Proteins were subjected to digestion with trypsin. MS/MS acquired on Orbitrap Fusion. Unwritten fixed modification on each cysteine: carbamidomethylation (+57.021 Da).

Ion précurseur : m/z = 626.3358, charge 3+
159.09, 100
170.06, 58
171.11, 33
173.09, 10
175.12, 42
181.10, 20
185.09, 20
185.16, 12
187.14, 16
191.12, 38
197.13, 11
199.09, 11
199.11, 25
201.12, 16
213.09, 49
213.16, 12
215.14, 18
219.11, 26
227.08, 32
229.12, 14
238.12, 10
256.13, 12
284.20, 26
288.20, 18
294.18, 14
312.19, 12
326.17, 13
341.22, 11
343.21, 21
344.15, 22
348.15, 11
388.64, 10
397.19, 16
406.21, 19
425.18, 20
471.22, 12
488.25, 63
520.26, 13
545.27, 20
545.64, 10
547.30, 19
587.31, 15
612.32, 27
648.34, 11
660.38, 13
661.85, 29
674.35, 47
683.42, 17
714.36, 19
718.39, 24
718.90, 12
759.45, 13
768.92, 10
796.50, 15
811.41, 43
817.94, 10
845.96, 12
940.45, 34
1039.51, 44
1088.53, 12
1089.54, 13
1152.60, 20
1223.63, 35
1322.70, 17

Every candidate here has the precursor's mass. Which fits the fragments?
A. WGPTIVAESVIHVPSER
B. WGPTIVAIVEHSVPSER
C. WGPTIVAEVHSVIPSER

Selected: B, WGPTIVAIVEHSVPSER. In terms of matched b and y ions, the counts are 11 for A, 17 for B and 10 for C.

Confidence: 0.99
Labelled peaks: 159.09: imm W; 171.11: int. VA; 175.12: y1+; 181.10: int. PT-H2O; 185.09: int. PS; 185.16: int. IV-CO; 187.14: int. TI-CO; 197.13: int. VP; 199.11: int. PT; 201.12: int. VE-CO; 213.16: int. IV; 215.14: int. TI; 229.12: int. VE; 238.12: int. GPT-H2O; 256.13: int. GPT; 284.20: int. IVA; 294.18: int. PTI-H2O; 312.19: int. PTI; 406.21: y7++; 471.22: y4-NH3+; 488.25: y4+; 520.26: y9++; 587.31: y5+; 612.32: y11++; 661.85: y12++; 674.35: y6+; 718.39: y13++; 768.92: y14++; 811.41: y7+; 845.96: y16++; 940.45: y8+; 1039.51: y9+; 1152.60: y10+; 1223.63: y11+; 1322.70: y12+